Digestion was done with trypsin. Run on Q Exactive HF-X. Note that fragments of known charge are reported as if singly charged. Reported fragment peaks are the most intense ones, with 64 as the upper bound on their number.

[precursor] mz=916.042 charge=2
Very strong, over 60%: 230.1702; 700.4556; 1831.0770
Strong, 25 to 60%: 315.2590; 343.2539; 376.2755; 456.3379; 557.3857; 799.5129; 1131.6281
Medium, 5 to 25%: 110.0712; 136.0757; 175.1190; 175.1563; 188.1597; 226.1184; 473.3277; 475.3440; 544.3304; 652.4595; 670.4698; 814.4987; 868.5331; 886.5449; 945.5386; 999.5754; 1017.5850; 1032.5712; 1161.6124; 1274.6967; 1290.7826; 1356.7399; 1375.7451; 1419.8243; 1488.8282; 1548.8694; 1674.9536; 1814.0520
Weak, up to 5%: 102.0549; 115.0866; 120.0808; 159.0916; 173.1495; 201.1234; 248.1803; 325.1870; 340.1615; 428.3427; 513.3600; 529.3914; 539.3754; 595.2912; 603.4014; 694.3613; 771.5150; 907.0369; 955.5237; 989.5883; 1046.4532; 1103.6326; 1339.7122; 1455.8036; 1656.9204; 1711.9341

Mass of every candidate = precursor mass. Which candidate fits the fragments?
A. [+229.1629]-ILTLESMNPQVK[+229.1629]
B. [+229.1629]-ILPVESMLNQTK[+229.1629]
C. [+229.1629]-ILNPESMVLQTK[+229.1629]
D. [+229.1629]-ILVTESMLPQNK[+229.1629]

The answer is A, [+229.1629]-ILTLESMNPQVK[+229.1629]. Compare the matched b and y ions: 21 for A, 9 for B, 6 for C and 6 for D.

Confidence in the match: 99%
Annotation: cleaved tag = 230.1702, parent = 1831.0770, y4 = 700.4556, b1 = 343.2539, y1 = 376.2755, b3 = 557.3857, a1 = 315.2590, b2 = 456.3379, b8 = 1131.6281, b5 = 799.5129, y2 = 475.3440, b6 = 886.5449, b4 = 670.4698, y5 = 814.4987, y7 = 1032.5712, b7 = 1017.5850, b7-18 = 999.5754, int. PQ = 226.1184, y11 = 1488.8282, y8 = 1161.6124, y9 = 1274.6967, y10 = 1375.7451, b10 = 1356.7399, y6 = 945.5386, b4-18 = 652.4595, b6-18 = 868.5331, b3-18 = 539.3754, a8 = 1103.6326, parent-18^2+ = 907.0369, b11 = 1455.8036, int. PQV = 325.1870, int. NPQ = 340.1615, a2 = 428.3427, b10-17 = 1339.7122, a7 = 989.5883, a3 = 529.3914, y3 = 603.4014, Imm-E = 102.0549, a5 = 771.5150